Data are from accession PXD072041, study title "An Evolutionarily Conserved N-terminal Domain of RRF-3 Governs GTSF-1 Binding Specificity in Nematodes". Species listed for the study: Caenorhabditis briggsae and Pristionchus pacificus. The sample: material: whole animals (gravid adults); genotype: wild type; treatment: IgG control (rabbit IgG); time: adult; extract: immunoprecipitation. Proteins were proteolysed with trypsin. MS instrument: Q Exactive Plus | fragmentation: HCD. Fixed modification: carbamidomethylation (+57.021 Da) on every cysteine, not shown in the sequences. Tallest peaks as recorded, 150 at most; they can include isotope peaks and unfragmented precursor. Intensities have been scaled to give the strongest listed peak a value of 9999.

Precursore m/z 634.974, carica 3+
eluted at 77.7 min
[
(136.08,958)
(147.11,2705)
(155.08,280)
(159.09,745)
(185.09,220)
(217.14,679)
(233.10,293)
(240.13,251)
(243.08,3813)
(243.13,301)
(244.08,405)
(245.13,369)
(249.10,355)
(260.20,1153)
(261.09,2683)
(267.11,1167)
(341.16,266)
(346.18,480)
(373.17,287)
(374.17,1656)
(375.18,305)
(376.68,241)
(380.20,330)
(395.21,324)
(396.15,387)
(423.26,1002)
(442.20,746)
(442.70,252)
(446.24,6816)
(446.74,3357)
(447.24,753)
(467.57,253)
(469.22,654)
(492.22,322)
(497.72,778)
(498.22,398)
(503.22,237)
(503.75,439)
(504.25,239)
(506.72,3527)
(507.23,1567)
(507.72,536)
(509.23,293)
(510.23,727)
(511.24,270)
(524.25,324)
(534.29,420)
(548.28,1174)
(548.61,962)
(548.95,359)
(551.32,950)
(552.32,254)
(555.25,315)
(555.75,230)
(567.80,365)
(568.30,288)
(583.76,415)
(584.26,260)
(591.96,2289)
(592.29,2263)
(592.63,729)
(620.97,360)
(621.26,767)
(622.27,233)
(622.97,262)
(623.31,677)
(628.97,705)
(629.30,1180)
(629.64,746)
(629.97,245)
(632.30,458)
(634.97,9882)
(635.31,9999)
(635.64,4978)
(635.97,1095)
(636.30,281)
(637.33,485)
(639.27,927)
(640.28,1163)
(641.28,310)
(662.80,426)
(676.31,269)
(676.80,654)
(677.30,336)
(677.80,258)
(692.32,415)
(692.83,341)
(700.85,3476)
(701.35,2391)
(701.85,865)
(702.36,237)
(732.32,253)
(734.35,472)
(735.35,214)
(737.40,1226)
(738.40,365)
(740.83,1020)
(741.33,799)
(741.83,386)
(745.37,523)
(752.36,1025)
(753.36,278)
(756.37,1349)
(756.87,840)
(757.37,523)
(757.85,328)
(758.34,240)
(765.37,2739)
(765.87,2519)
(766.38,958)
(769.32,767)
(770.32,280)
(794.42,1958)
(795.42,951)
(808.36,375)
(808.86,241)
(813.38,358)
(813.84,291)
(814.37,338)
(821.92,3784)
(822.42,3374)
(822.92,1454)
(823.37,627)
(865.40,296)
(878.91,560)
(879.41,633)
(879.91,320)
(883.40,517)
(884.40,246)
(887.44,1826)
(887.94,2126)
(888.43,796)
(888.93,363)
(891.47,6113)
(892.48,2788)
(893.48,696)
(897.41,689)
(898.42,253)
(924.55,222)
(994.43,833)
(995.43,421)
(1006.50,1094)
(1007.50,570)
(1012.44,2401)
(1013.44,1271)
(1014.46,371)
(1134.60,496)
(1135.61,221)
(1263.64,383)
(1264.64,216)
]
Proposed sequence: [+42.0106]-SMLEHEKDPGWQYLK [0.99]
Modified residues: acetylation on the N-terminus; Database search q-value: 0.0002; Measured neutral mass: 1901.900 Da
Peak identities:
635.31 precursor+++ isotope
634.97 precursor+++
446.24 y7++
891.47 y7+
635.64 precursor+++ 2nd isotope
243.08 b2-H2O+
821.92 y13++
506.72 b8++
700.85 y11++
822.42 y13++ isotope
446.74 y7++ isotope
892.48 y7+ isotope
765.37 y12++
147.11 y1+
261.09 b2+
765.87 y12++ isotope
1012.44 b8+
701.35 y11++ isotope
591.96 y14+++
592.29 y14+++ isotope
887.94 y14++ isotope
794.42 y6+
887.44 y14++
374.17 b3+
507.23 b8++ isotope
822.92 y13++ 2nd isotope
756.37 y12-H2O++
1013.44 b8+ isotope
737.40 y5+
629.30 precursor-NH3+++
548.28 y13+++
267.11 int. EH
640.28 b5+
260.20 y2+
635.97 precursor+++ 3rd isotope
1006.50 y8+
740.83 b12++
423.26 y3+
548.61 y13+++ isotope
136.08 immonium Y
766.38 y12++ 2nd isotope
795.42 y6+ isotope
551.32 y4+
701.85 y11++ 2nd isotope
756.87 y12-H2O++ isotope
994.43 b8-H2O+
741.33 b12++ isotope
888.43 y14++ 2nd isotope
497.72 b8-H2O++
769.32 b6+
447.24 y7++ 2nd isotope
629.64 precursor-NH3+++ isotope
159.09 immonium W
592.63 y14+++ 2nd isotope
510.23 int. HEKD
628.97 precursor-H2O+++
893.48 y7+ 2nd isotope
897.41 b7+
217.14 int. ML-CO
623.31 y10-H2O++
676.80 b11++
469.22 int. PGWQ
879.41 b14++ isotope
1007.50 y8+ isotope
878.91 b14++
507.72 b8++ 2nd isotope
745.37 int. PGWQYL
757.37 y12-H2O++ 2nd isotope
1134.60 y9+
346.18 a3+
503.75 y8++
995.43 b8-H2O+ isotope
534.29 y4-NH3+
583.76 b10++
244.08 b2-H2O+ isotope
498.22 b8-H2O++ isotope
396.15 int. EHE
741.83 b12++ 2nd isotope
1263.64 y10+
245.13 int. ML
567.80 y9++
738.40 y5+ isotope
888.93 y14++ 3rd isotope
548.95 y13+++ 2nd isotope
249.10 int. EH-H2O
677.30 b11++ isotope
380.20 int. LEH
395.21 int. HEK
524.25 int. EHEK
879.91 b14++ 2nd isotope
555.25 b9++
641.28 b5+ isotope
375.18 b3+ isotope
243.13 int. LE
233.10 a2+
509.23 int. LEHE
813.84 b13-NH3++
568.30 y9++ isotope
373.17 int. EKD
155.08 int. PG
770.32 b6+ isotope
511.24 int. MLEH
341.16 int. PGW
584.26 b10++ isotope
677.80 b11++ 2nd isotope
552.32 y4+ isotope
898.42 b7+ isotope
732.32 b12-NH3++
629.97 precursor-NH3+++ 2nd isotope
504.25 y8++ isotope
702.36 y11++ 3rd isotope
503.22 b4+
555.75 b9++ isotope
1135.61 y9+ isotope
1264.64 y10+ isotope